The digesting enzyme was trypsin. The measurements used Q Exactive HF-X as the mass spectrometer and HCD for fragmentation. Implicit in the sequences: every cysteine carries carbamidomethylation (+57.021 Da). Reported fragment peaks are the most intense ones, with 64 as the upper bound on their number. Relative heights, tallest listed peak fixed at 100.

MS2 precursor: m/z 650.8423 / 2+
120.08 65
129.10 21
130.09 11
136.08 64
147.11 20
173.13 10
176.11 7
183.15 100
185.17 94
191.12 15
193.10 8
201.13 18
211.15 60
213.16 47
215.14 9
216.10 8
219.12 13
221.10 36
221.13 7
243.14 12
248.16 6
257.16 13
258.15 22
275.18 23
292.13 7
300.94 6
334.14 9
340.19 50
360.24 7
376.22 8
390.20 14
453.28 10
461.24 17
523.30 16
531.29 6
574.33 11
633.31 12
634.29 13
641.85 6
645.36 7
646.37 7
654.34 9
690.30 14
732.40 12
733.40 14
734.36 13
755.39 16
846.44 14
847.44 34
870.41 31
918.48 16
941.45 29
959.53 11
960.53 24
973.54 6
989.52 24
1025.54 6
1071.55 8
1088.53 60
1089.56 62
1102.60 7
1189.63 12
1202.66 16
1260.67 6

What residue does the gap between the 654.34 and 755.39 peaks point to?
The peaks are 101.05 apart, matching threonine (T) with residue mass 101.05.

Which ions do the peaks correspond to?
147.11: y(1) +K; 248.16: y(2) +T; 376.22: y(3) +Q; 523.30: y(4) +F; 654.34: y(5) +M; 755.39: y(6) +T; 870.41: y(7) +D; 941.45: y(8) +A; 1088.53: y(9) +F; 213.16: b(2) +LV; 360.24: b(3) +F; 129.10: y(1)-H2O; 130.09: y(1)-NH3; 185.17: a(2); 334.14: FAD internal; 120.08: F immonium

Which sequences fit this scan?
* LVFADTMFQTK (near certain, 99%)
Probable co-eluting peptide: YGASLEAASIAALTHDYAK (3+, m/z 651.34): 221.10: b(2); 292.13: b(3); 633.31: y(5); 734.36: y(6); 847.44: y(7); 918.48: y(8); 989.52: y(9); 1102.60: y(10); 1189.63: y(11); 1260.67: y(12)